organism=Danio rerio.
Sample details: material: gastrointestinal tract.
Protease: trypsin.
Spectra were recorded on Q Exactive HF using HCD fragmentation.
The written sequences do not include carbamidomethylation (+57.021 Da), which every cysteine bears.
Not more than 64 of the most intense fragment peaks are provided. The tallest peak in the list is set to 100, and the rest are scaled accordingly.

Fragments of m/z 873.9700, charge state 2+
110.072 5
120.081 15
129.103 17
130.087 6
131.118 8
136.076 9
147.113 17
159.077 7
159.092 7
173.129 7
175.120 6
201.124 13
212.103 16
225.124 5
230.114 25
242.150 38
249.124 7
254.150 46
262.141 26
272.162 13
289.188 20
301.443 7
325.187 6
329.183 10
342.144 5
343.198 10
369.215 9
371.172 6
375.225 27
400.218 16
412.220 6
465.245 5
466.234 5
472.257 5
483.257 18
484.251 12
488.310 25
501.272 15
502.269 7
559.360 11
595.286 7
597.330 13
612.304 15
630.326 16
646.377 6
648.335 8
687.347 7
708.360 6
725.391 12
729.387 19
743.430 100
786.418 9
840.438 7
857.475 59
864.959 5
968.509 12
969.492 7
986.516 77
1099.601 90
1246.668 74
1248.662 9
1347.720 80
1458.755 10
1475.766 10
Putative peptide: ASLQTFLENPSALLDK 0.99
Modifications: none | Elemental formula: C78H127N19O26 | Calculated mass: 1745.9200 Da | Error: +3.1 ppm | Backbone bonds with an ion: 13 of 15 | Observed mass: 1745.925 Da | Residues whose order the peaks leave open: A1-S2, S11-A12
Ions assigned: y(1) 147.113 | y(2) 262.141 | y(3) 375.225 | y(4) 488.310 | y(6) 646.377 | y(7) 743.430 | y(8) 857.475 | y(9) 986.516 | y(10) 1099.601 | y(11) 1246.668 | y(12) 1347.720 | y(13) 1475.766 | b(2) 159.077 | b(3) 272.162 | b(4) 400.218 | b(5) 501.272 | b(6) 648.335 | y(1)-H2O 129.103 | y(1)-NH3 130.087 | y(9)-H2O 968.509 | y(9)-NH3 969.492 | y(13)-NH3 1458.755 | y(13)-H2O^2+ 729.387 | y(14)-NH3^2+ 786.418 | b(3)-H2O 254.150 | b(5)-H2O 483.257 | b(6)-H2O 630.326 | precursor-H2O^2+ 864.959 | SL-CO internal 173.129 | SL internal 201.124 | NP internal 212.103 | QT internal 230.114 | LQ internal 242.150 | TF internal 249.124 | LQT-H2O internal 325.187 | SLQ internal 329.183 | LQT internal 343.198 | PSAL internal 369.215 | imm. F 120.081